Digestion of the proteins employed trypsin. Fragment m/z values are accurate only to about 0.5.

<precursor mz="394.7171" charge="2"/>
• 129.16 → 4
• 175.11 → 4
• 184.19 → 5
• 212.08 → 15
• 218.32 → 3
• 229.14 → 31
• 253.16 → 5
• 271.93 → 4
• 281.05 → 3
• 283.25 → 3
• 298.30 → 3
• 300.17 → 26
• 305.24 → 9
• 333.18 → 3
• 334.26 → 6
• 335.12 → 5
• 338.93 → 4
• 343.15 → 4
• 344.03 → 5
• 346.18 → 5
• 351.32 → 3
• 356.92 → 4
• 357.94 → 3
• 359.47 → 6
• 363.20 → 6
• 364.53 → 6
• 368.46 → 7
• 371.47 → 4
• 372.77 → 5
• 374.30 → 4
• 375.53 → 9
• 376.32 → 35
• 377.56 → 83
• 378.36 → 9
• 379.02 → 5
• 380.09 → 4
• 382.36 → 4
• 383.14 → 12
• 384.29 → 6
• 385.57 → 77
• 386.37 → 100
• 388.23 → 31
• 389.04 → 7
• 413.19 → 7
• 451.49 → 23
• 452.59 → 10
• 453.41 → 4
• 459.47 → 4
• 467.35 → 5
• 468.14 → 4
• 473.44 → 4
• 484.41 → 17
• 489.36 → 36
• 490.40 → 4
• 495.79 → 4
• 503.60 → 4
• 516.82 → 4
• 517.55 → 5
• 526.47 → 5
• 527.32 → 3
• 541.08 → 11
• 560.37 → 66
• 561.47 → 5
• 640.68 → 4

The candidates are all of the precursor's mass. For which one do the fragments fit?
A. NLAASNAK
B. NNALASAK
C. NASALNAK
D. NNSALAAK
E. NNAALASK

Option B. b and y ions that find a matching peak: 4 for A, 10 for B, 2 for C, 5 for D and 8 for E.

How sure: high, 99%
Peak labels:
129.16: y1-H2O
212.08: b2-NH3
218.32: y2
229.14: b2
300.17: b3
305.24: y3
376.32: y4
385.57: parent-H2O^2
413.19: b4
467.35: b5-NH3
484.41: b5
489.36: y5
490.40: y5 13C
560.37: y6
561.47: y6 13C